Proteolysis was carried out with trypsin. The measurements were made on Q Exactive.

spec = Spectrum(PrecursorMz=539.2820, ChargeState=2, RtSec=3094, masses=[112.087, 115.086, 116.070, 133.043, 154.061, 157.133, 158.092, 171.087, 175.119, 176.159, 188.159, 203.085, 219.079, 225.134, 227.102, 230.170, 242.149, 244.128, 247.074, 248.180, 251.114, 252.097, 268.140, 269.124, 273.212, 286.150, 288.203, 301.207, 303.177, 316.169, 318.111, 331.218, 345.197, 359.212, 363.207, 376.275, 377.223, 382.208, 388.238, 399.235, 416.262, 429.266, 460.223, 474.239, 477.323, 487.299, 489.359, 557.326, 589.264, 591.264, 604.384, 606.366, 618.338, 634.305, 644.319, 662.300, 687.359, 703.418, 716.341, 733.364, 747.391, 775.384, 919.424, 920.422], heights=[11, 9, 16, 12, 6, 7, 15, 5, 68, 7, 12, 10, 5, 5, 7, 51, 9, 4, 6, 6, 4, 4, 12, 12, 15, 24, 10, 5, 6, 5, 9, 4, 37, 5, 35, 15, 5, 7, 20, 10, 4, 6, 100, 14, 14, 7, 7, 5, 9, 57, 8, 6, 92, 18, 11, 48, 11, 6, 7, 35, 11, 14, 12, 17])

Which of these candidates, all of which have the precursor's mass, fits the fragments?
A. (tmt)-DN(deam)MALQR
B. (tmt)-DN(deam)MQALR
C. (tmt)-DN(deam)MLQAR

(A)
Count of matched b and y ions: 11 for A, 8 for B and 7 for C.

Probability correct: 0.99
Ions assigned: {"112.087": "R-NH3 immonium", "158.092": "y1-NH3", "175.119": "y1", "203.085": "internal-MA", "219.079": "internal-N(deam)M-CO", "230.170": "tag ion", "242.149": "internal-LQ", "247.074": "internal-N(deam)M", "286.150": "y2-NH3", "303.177": "y2", "316.169": "internal-MAL", "318.111": "internal-N(deam)MA", "345.197": "b1", "399.235": "y3-NH3", "416.262": "y3", "460.223": "b2", "487.299": "y4", "591.264": "b3", "618.338": "y5", "634.305": "a4", "662.300": "b4", "716.341": "y6-NH3", "733.364": "y6", "747.391": "a5", "775.384": "b5"}